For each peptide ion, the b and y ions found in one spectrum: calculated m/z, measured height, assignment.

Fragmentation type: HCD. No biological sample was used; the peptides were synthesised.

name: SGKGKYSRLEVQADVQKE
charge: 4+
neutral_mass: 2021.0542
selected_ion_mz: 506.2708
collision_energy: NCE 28
peaks:
  145.061: 1.05  # b2
  148.060: 7.48  # y1
  229.640: 1.03  # b5++
  252.145: 5.84  # y4++
  273.156: 2.74  # b3
  276.155: 32.25  # y2
  309.658: 3.31  # y5++
  311.171: 1.35  # b6++
  330.177: 2.03  # b4
  345.177: 2.59  # y6++
  369.537: 11.38  # b10+++
  402.559: 15.28  # b11+++
  404.214: 26.00  # y3
  409.206: 2.47  # y7++
  432.738: 1.36  # b8++
  445.246: 52.98  # b12+++
  458.272: 3.89  # b5
  468.925: 8.27  # b13+++
  489.280: 3.23  # b9++
  503.282: 31.59  # y4
  507.267: 18.95  # b14+++
  540.290: 3.71  # b15+++
  553.801: 50.88  # b10++
  603.336: 100.00  # b11++
  618.309: 47.58  # y5
  621.336: 1.32  # b6
  626.674: 0.95  # y16+++
  645.681: 1.42  # y17+++
  667.365: 62.74  # b12++
  689.346: 47.36  # y6
  701.370: 1.87  # y12++
  702.883: 17.92  # b13++
  708.367: 1.04  # b7
  760.397: 39.21  # b14++
  809.931: 6.03  # b15++
  817.405: 2.50  # y7
  1106.595: 1.69  # b10

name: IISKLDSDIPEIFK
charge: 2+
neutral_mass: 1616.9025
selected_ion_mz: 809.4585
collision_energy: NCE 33
peaks:
  147.113: 17.82  # y1
  227.175: 25.22  # b2
  294.181: 46.56  # y2
  314.207: 8.29  # b3
  407.265: 20.67  # y3
  442.302: 9.67  # b4
  536.308: 3.24  # y4
  541.808: 0.93  # b10++
  555.386: 18.18  # b5
  606.330: 1.74  # b11++
  633.361: 100.00  # y5
  652.858: 21.18  # y11++
  670.413: 8.45  # b6
  696.374: 38.45  # y12++
  746.445: 25.61  # y6
  752.917: 8.96  # y13++
  757.445: 2.65  # b7
  861.472: 9.66  # y7
  872.472: 13.44  # b8
  948.504: 23.52  # y8
  985.556: 20.69  # b9
  1063.531: 49.15  # y9
  1176.615: 49.10  # y10
  1211.652: 13.65  # b11
  1304.710: 6.49  # y11
  1324.736: 3.93  # b12
  1391.742: 26.10  # y12
  1471.804: 0.84  # b13
  1504.826: 0.81  # y13

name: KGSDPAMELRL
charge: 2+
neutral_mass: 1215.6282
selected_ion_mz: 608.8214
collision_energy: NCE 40
peaks:
  132.102: 1.27  # y1
  186.124: 7.73  # b2
  273.156: 4.75  # b3
  288.203: 14.34  # y2
  388.183: 22.35  # b4
  401.287: 20.78  # y3
  415.234: 2.03  # y7++
  530.330: 4.04  # y4
  543.274: 1.08  # b10++
  556.273: 1.37  # b6
  661.370: 6.20  # y5
  687.313: 1.37  # b7
  732.407: 8.92  # y6
  829.460: 100.00  # y7
  944.487: 1.71  # y8
  1031.519: 2.89  # y9
  1088.541: 13.43  # y10

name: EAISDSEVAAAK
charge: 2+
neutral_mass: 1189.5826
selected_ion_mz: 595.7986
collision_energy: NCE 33
peaks:
  147.113: 20.14  # y1
  201.087: 70.12  # b2
  218.150: 14.97  # y2
  289.187: 19.84  # y3
  314.171: 7.04  # b3
  338.187: 1.26  # y7++
  360.224: 28.42  # y4
  401.203: 1.38  # b4
  439.217: 2.76  # y9++
  459.293: 15.52  # y5
  495.759: 4.86  # y10++
  588.335: 9.42  # y6
  675.367: 32.13  # y7
  790.394: 36.25  # y8
  877.426: 100.00  # y9
  990.510: 18.92  # y10
  1061.547: 1.49  # y11

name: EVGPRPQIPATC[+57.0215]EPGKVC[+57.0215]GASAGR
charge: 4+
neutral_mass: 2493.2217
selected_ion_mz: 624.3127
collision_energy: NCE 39
peaks:
  175.119: 19.03  # y1
  229.118: 7.14  # b2
  232.140: 5.94  # y2
  303.178: 7.69  # y3
  339.653: 3.23  # y7++
  353.850: 1.96  # y11+++
  382.706: 1.71  # b7++
  390.210: 18.14  # y4
  450.208: 4.30  # y13+++
  453.235: 15.47  # y9++
  461.247: 11.65  # y5
  481.745: 13.60  # y10++
  518.268: 46.04  # y6
  530.272: 88.82  # y11++
  539.294: 6.99  # b5
  539.921: 2.14  # y16+++
  594.793: 3.20  # y12++
  674.808: 8.97  # y13++
  678.299: 99.02  # y7
  725.332: 18.12  # y14++
  756.044: 4.22  # y22+++
  760.851: 11.00  # y15++
  764.405: 47.07  # b7
  777.367: 70.07  # y8
  809.377: 13.24  # y16++
  877.489: 23.18  # b8
  905.462: 10.88  # y9
  962.484: 22.40  # y10
  1045.579: 4.22  # b10
  1059.536: 100.00  # y11
  1146.627: 1.51  # b11
  1188.579: 8.18  # y12
  1348.610: 5.48  # y13
  1449.657: 1.54  # y14

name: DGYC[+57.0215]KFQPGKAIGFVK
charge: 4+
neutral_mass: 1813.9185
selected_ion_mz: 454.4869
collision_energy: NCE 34
peaks:
  147.113: 100.00  # y1
  173.056: 10.47  # b2
  197.128: 7.48  # y3++
  246.181: 16.64  # y2
  306.192: 4.79  # y9+++
  336.119: 4.65  # b3
  381.747: 4.36  # y7++
  393.250: 6.34  # y3
  410.258: 8.03  # y8++
  450.271: 33.11  # y4
  458.784: 72.31  # y9++
  493.943: 24.02  # y13+++
  496.150: 4.73  # b4
  548.297: 9.07  # y14+++
  563.355: 18.23  # y5
  567.304: 4.85  # y15+++
  596.348: 13.37  # y11++
  634.392: 33.72  # y6
  660.395: 10.89  # y12++
  762.487: 6.70  # y7
  771.313: 5.70  # b6
  819.509: 15.36  # y8
  916.561: 20.21  # y9